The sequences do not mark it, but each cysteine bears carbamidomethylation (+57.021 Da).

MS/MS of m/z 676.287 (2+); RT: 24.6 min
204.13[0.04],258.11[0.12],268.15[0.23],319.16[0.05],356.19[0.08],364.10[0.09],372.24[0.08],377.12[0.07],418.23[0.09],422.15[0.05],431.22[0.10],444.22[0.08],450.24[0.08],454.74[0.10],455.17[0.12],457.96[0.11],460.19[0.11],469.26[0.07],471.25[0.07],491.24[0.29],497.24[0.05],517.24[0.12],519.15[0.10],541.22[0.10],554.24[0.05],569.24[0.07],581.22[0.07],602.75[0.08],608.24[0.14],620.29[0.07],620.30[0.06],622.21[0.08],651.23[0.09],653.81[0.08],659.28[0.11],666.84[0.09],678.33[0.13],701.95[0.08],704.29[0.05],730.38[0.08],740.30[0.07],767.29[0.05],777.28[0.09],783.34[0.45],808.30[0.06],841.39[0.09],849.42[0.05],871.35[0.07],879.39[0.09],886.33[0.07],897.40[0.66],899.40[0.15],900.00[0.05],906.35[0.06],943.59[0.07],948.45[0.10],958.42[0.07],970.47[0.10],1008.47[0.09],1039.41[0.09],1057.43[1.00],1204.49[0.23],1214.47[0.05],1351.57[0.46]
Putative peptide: FFCGGYEATN[Deamidated]GK (prob. 98%)
Modifications: deamidation on N10
Molecular formula: C60H82N14O20S
Calculated monoisotopic mass: 1350.5551 Da
Matched intensity: 46%
Cleavages seen: 8 of 11
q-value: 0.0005
Measured neutral mass: 1350.559 Da
Residues the ladder does not order: A8-T9, G11-K12
Fragment ions:
1057.43: y10
897.40: y9
1351.57: precursor
783.34: y7
491.24: y5
1204.49: y11
455.17: b3
1039.41: y10-H2O
879.39: y9-H2O
602.75: y11++
620.29: y6
422.15: FCGG internal
319.16: y3
204.13: y2

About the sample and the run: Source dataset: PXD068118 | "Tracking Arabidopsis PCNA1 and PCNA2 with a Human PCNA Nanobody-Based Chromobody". Species sampled: Arabidopsis thaliana. Sample details: material: flower buds; treatment: pull-down with RFP-Trap; extract: formaldehyde cross-linked RFP-Trap immunoprecipitate. Enzymatic digestion was performed using trypsin. The mass spectrometer was timsTOF Pro 2.